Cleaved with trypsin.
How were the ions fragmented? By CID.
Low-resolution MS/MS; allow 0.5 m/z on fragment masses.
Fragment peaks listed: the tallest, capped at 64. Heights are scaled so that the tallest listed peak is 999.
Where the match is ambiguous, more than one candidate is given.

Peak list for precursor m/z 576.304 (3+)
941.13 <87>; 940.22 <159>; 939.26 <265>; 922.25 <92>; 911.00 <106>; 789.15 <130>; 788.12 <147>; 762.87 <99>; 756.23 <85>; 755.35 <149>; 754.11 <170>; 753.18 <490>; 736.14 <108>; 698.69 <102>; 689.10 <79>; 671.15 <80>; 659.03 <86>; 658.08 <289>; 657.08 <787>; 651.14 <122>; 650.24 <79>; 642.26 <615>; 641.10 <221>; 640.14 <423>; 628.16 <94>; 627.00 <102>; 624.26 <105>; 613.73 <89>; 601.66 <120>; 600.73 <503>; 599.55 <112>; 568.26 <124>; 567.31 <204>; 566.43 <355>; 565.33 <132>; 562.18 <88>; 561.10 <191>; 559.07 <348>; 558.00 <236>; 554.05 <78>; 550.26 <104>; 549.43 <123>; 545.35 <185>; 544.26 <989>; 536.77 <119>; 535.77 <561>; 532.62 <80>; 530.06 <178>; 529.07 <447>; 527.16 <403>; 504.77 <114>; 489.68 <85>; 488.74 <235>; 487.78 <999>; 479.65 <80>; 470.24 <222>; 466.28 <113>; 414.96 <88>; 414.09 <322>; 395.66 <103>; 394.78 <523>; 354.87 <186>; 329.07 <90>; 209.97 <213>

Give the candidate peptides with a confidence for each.
LENAVLLWMQDPAAR - 99%

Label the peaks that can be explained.
a3 or y6++ 329.07, y7++ 394.78, y4 414.09, y4 iso1 414.96, b8++ 470.24, y8++ 487.78, b5 527.16, y5 529.07, y5 iso1 530.06, b9++ 535.77, y9++ 544.26, b10++ 599.55, y10++ 600.73, b6 640.14, b6 iso1 641.10, y11++ 650.24, y6 657.08, y6 iso1 658.08, b7 753.18, b7 iso1 754.11, y7 788.12, b8 939.26, b8 iso1 940.22

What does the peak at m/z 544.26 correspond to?
The signal at m/z 544.26 corresponds to y9++, namely the last 9 residues (LWMQDPAAR), charge 2+.

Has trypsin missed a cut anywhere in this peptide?
No missed cleavages.

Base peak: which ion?
The ion at m/z 487.78 is y8++, corresponding to the last 8 residues (WMQDPAAR), charge 2+.